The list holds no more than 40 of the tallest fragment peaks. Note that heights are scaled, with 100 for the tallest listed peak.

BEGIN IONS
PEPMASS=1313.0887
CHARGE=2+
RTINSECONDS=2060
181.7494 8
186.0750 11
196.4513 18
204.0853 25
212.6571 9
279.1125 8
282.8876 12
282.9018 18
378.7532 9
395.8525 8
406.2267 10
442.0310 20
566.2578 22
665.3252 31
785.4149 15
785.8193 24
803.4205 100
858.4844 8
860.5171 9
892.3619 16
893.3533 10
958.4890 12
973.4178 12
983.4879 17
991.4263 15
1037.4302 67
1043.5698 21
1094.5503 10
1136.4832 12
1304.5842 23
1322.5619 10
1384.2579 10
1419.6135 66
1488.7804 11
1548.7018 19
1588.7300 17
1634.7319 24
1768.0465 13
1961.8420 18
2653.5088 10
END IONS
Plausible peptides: {"ASSSSSEQQVSKPGEVPC[Carbamidomethyl]DVC[Carbamidomethyl]TGTK": "90%"}
PTMs: carbamidomethylation on C18 and carbamidomethylation on C21; Elemental formula: C104H173N31O44S2; Precursor mass error: -2.5 ppm; Intensity explained: 37%; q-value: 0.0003; Order not shown by the fragments: A1-Q9, S11-K12, G14-V16, P17-D19, T22-K25
Ion assignments: 406.2267 (y4), 566.2578 (y5), 665.3252 (y6), 892.3619 (b9), 973.4178 (b10-H2O), 991.4263 (b10), 1037.4302 (y9), 1322.5619 (y12), 1419.6135 (y13), 1588.7300 (b16), 1634.7319 (y15)

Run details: Sampled organism(s): Sparus aurata. The sample: material: skin mucus; treatment: hypoxia. Protease for the digest: trypsin. Spectrometer: Q Exactive.